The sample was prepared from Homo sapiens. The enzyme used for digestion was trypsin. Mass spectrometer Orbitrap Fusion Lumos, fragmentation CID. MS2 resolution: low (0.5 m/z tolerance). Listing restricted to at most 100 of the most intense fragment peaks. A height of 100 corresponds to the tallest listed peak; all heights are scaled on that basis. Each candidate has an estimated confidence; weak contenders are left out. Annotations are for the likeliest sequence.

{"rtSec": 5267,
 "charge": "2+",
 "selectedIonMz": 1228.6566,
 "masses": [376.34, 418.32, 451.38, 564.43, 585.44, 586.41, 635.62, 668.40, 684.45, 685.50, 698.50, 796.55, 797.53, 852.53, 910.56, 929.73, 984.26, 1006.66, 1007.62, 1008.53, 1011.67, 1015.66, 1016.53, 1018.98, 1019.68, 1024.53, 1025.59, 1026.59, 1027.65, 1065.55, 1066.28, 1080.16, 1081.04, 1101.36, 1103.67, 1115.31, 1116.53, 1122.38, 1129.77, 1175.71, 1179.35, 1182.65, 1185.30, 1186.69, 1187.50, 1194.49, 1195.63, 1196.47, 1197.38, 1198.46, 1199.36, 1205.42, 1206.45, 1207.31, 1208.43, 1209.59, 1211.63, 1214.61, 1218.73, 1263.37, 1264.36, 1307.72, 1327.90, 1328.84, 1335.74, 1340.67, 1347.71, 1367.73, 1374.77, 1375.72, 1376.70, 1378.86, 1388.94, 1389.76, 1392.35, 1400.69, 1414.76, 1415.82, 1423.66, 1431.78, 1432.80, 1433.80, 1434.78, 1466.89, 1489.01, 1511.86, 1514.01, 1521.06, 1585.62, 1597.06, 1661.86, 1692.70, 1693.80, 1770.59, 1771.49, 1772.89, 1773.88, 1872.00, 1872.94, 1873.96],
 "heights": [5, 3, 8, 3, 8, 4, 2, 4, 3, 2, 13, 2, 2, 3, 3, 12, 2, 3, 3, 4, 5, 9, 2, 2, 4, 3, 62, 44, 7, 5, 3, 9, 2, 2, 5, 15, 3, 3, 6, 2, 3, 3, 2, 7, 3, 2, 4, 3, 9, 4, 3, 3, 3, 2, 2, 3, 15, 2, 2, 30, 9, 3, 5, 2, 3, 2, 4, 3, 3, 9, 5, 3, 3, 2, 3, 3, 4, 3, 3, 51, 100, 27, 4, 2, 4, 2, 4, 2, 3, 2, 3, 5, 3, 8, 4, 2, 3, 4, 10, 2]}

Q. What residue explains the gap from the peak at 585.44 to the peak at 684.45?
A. The interval measures 99.01 and matches valine (V), residue mass 99.07.

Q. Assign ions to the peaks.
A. 1025.59 b6, 1431.78 y13, 1026.59 b6 M+1, 929.73 y8-NH3, 1015.66 y9-H2O, 585.44 y5, 668.40 b3, 1008.53 b6-NH3, 586.41 y5 M+1, 1872.00 b14, 1414.76 y13-NH3, 910.56 b5, 1773.88 b13 M+1, 1423.66 b10, 684.45 y6, 1415.82 y13-NH3 M+1, 418.32 b1, 1772.89 b13, 796.55 b4

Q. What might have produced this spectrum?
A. (tmtpro)-LSYQNDPPFGSYVVPITVR, 0.99

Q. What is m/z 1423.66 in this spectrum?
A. What appears at m/z 1423.66 is b10, namely the first 10 residues (LSYQNDPPFG), charge 1+.